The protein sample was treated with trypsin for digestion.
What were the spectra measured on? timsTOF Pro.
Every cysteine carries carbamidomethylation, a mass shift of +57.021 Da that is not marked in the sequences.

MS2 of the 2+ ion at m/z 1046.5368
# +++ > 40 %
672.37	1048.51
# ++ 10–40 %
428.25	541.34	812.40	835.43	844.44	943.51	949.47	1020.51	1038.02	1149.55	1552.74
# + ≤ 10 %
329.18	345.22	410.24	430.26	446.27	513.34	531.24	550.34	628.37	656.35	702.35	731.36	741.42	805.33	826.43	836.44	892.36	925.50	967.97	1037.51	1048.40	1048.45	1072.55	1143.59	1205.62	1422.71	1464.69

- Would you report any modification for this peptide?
  No, there is none to report.

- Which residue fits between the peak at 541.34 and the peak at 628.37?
  A difference of 87.03 is observed; it matches serine (S), residue mass 87.03.

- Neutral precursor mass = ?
  That works out to 2091.059 Da: (m/z − 1.00728) × 2.

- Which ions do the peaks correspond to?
  329.18: int(ISQ), 345.22: y3, 410.24: b4-H2O, 428.25: b4, 446.27: y4, 513.34: a5, 541.34: b5, 628.37: b6, 672.37: y6, 826.43: b8-H2O, 835.43: y7, 844.44: b8, 925.50: b9-H2O, 943.51: b9, 949.47: y8, 1020.51: y9, 1037.51: precursor-H2O^2+, 1038.02: precursor-NH3^2+, 1072.55: b10, 1143.59: b11, 1149.55: y10, 1464.69: y13

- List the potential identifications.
  VISQISDTVEANYPETLGR
Certainty: very strong, 99%

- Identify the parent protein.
  Niemann-Pick C1 protein (EDS130_LOCUS22328, A0A814SEZ3, Adineta ricciae), residues 466 to 484; number of other genes with the same peptide: 2.